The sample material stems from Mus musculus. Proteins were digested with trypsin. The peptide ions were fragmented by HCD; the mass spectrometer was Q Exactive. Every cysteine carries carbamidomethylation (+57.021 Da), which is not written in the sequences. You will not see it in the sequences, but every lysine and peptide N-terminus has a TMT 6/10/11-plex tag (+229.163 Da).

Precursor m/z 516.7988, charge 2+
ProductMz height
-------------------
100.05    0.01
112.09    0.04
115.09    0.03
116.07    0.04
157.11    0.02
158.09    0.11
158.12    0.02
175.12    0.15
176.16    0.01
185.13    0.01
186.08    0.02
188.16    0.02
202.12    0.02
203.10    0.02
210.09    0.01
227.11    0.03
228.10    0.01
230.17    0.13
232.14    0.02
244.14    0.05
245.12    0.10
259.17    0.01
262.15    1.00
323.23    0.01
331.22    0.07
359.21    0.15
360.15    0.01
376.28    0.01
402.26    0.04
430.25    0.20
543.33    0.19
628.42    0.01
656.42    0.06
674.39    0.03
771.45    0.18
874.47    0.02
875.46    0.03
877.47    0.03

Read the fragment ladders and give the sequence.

The 2+ precursor ion, m/z 516.7988, has neutral mass 1031.583 Da.

y-ion ladder, read starting at the C-terminus, from H2O plus a proton (19.018):
y1 175.12: +156.10 = R
y2 262.15: +87.03 = S
y 674.39: +412.24 = an unassigned stretch
Last y ion to MH+: 358.20 = E with the terminal +229.16

With a proton (1.007) as the starting point, the b ladder from the N-terminus reads:
b1 359.21: +358.20 = E with the terminal +229.16
b2 430.25: +71.04 = A
b3 543.33: +113.08 = L/I
b4 656.42: +113.09 = L/I
b5 771.45: +115.03 = D
MH+ minus water minus the last b ion: 243.13 = possibly R + S

Matched to EALLDSR, 1031.581 Da calc. These steps cannot tell L from I.

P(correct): 0.99
Peak assignments:
- 112.09: immonium R-NH3
- 157.11: y1-H2O
- 158.09: y1-NH3
- 175.12: y1
- 185.13: AL internal
- 230.17: tag ion
- 244.14: y2-H2O
- 245.12: y2-NH3
- 262.15: y2
- 331.22: a1
- 359.21: b1
- 360.15: y3-NH3
- 402.26: a2
- 430.25: b2
- 543.33: b3
- 628.42: a4
- 656.42: b4
- 674.39: y6
- 771.45: b5